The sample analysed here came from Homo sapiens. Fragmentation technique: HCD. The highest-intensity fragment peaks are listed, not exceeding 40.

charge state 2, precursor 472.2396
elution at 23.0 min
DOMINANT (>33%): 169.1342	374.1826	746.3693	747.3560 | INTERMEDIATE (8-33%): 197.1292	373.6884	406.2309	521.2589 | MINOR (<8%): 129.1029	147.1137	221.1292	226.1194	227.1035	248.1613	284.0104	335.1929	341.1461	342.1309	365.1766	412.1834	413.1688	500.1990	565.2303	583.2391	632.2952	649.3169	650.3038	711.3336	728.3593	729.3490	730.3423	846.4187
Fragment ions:
| m/z | ion |
|---|---|
| 747.3560 | y7 |
| 169.1342 | a2 |
| 374.1826 | y7++ |
| 197.1292 | b2 |
| 521.2589 | y5 |
| 406.2309 | y4 |
| 650.3038 | y6 |
| 729.3490 | y7-H2O |
| 342.1309 | internal-PQ(deam)D |
| 335.1929 | y3 |
| 413.1688 | internal-PQ(deam)DA |
| 129.1029 | y1-H2O |
| 365.1766 | y7-H2O++ |
| 227.1035 | internal-PQ(deam) |
| 846.4187 | y8 |
| 500.1990 | internal-PQ(deam)DAS |
| 248.1613 | y2 |
| 147.1137 | y1 |
| 632.2952 | y6-H2O |
Peptide: PVPQ(deam)DASTK
How sure: 0.98
Not ruled out: n/a
Molecular formula: C40H66N10O16 | Error: -1.2 ppm | Intensity explained: 76% | Protein match: Apoptosis regulator BAX (BAX, Q07812) | Protein's organism: Homo sapiens | Observed mass: 942.465 Da